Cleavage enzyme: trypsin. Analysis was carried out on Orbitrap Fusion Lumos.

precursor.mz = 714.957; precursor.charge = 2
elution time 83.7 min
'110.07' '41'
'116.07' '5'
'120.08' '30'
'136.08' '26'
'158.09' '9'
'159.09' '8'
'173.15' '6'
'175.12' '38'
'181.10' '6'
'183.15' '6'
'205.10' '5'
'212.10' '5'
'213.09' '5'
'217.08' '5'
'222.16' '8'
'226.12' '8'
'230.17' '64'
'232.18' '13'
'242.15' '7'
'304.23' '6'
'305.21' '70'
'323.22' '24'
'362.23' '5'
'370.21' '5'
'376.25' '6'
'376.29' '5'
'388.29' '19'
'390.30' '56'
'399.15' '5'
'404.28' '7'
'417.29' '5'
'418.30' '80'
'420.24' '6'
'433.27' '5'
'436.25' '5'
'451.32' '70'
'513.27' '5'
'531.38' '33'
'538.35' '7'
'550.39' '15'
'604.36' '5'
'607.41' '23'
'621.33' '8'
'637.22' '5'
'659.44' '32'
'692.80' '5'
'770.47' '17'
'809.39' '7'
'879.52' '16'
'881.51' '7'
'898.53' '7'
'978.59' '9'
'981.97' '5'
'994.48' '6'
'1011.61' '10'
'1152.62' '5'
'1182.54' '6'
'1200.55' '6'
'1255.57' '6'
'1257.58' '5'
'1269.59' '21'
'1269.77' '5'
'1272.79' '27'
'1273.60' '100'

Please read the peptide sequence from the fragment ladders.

The precursor ion at m/z 714.957 carries charge 2+, so its neutral mass is 1427.899 Da.

y ions read from the C-terminal end; the starting point is water plus a proton (19.018):
y1 451.32: +432.30 = K(+304.21)
y2 550.39: +99.07 = V
y3 607.41: +57.02 = G
y4 770.47: +163.06 = Y
y5 898.53: +128.06 = Q
y6 1011.61: +113.08 = L/I
From the final y ion to the whole peptide (MH+): 417.30 = L/I with the terminal +304.21

b ladder, read from the N-terminal end, beginning with a proton (1.007):
b1 418.30: +417.29 = L/I with the terminal +304.21
b2 531.38: +113.08 = L/I
b3 659.44: +128.06 = Q
b5 879.52: +220.08 = a gap, perhaps G + Y
b6 978.59: +99.07 = V
What remains between the final b ion and the whole peptide (MH+, less water)? 432.31 = K(+304.21)

Peptide match [TMTpro]-ILQYGVK[TMTpro]; calc. mass 1427.900 Da. Telling L from I takes more than these masses.

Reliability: confident
Peaks accounted for:
mz,ion
136.08,imm Y
305.21,tag ion
390.30,a1
418.30,b1
451.32,y1
531.38,b2
550.39,y2
607.41,y3
659.44,b3
770.47,y4
879.52,b5
881.51,y5-17
898.53,y5
978.59,b6
1011.61,y6